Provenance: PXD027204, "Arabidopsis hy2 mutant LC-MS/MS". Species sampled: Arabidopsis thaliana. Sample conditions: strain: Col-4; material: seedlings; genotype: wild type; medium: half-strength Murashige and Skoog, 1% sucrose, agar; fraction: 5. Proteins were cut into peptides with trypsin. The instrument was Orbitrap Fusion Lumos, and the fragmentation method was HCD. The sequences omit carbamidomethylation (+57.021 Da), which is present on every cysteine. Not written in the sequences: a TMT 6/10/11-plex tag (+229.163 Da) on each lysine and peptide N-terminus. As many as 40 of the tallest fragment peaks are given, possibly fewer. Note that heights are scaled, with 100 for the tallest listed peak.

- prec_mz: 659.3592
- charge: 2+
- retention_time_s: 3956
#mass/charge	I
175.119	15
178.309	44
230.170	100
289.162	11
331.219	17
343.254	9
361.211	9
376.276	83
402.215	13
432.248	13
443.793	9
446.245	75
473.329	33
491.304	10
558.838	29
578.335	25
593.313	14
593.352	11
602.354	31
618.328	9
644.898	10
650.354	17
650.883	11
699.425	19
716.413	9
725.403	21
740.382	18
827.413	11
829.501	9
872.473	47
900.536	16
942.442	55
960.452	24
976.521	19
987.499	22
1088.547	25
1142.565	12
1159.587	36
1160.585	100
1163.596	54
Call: TDFFSDK (confident, 99%)
Mods: only the fixed ones
Formula: C55[13C]8H94N10[15N]2O18
Monoisotopic mass: 1316.7018 Da
Precursor mass error: +1.5 ppm
Matched intensity: 47%
Bond coverage: 6 of 6
Precursor neutral mass: 1316.704 Da
Order taken from the database: none
Identified fragments:
230.170,intact tag
331.219,b1
376.276,y1
446.245,b2
491.304,y2
578.335,y3
593.313,b3
650.354,parent-H2O++
725.403,y4
740.382,b4
827.413,b5
872.473,y5
942.442,b6
987.499,y6